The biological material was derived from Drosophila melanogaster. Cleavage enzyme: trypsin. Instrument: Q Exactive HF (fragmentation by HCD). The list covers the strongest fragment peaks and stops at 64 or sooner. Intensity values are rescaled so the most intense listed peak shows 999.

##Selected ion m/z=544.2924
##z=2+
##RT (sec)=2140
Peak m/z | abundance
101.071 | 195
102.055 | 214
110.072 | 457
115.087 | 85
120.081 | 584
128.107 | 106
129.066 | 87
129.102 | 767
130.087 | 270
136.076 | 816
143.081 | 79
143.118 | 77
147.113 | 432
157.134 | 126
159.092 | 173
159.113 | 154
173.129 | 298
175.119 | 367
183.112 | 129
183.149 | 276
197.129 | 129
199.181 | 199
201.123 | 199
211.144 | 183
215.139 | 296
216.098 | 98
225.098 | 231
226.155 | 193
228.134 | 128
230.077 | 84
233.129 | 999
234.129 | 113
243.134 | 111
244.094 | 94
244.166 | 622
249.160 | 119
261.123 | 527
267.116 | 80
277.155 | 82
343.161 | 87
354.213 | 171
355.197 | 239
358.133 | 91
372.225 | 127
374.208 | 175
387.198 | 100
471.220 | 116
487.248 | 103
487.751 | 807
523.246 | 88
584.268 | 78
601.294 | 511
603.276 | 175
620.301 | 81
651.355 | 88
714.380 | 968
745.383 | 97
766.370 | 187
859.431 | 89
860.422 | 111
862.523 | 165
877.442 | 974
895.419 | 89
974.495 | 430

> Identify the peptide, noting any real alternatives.
- IPYLNDQPK	confident

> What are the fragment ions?
101.07 -> Q immonium, 129.10 -> y_1-H2O, 130.09 -> y_1-NH3, 136.08 -> Y immonium, 147.11 -> y_1, 183.15 -> a_2, 211.14 -> b_2, 216.10 -> internal-DQ-CO, 226.16 -> y_2-H2O, 228.13 -> internal-LN, 230.08 -> internal-ND, 233.13 -> internal-PY-CO, 244.09 -> internal-DQ, 244.17 -> y_2, 249.16 -> internal-YL-CO, 261.12 -> internal-PY, 277.16 -> internal-YL, 343.16 -> internal-LND, 354.21 -> y_3-H2O, 355.20 -> y_3-NH3, 358.13 -> internal-NDQ, 372.23 -> y_3, 374.21 -> b_3, 471.22 -> internal-LNDQ, 487.25 -> y_4, 487.75 -> y_8^2, 584.27 -> y_5-NH3, 601.29 -> y_5, 603.28 -> internal-PYLND, 714.38 -> y_6, 859.43 -> y_7-H2O, 860.42 -> y_7-NH3, 877.44 -> y_7, 974.50 -> y_8

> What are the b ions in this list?
b2 and b3.

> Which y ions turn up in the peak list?
y1, y2, y3, y4, y5, y6, y7 and y8.

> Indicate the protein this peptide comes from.
LD23647p (Dmel\CG5787, Q9VK59), residues 687 to 695.